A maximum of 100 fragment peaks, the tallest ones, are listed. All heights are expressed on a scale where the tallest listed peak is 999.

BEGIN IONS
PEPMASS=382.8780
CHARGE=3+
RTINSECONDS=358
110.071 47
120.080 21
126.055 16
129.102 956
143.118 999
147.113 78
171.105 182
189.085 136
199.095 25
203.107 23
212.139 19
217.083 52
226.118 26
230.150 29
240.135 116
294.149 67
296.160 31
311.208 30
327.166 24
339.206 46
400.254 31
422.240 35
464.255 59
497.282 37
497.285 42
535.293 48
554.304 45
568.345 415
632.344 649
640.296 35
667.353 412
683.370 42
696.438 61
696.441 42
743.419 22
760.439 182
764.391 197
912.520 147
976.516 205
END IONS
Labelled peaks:
  143.118 a2
  129.102 y1-H2O
  632.344 y6
  568.345 y6-CH4SO
  976.516 y9
  760.439 y7
  912.520 y9-CH4SO
  189.085 internal SE-CO
  240.135 b3-H2O
  147.113 y1
  294.149 y2
  464.255 y4
  217.083 internal SE
  535.293 y5
  339.206 internal PAGL
  696.441 y7-CH4SO
  683.370 b7
  400.254 y4-CH4SO
  230.150 a3
  226.118 internal PAG
  743.419 y7-NH3
Top candidate: GLSEKPAGLM(+15.99)K (near certain)
Elemental formula: C49H87N13O16S
Monoisotopic mass: 1145.6114 Da
Precursor mass error: +0.6 ppm
Backbone bonds with an ion: 7 of 10
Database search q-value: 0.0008
Order not fixed by the main ion series: G1-L2, S3-E4, G8-L9

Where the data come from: Digestion protease: trypsin.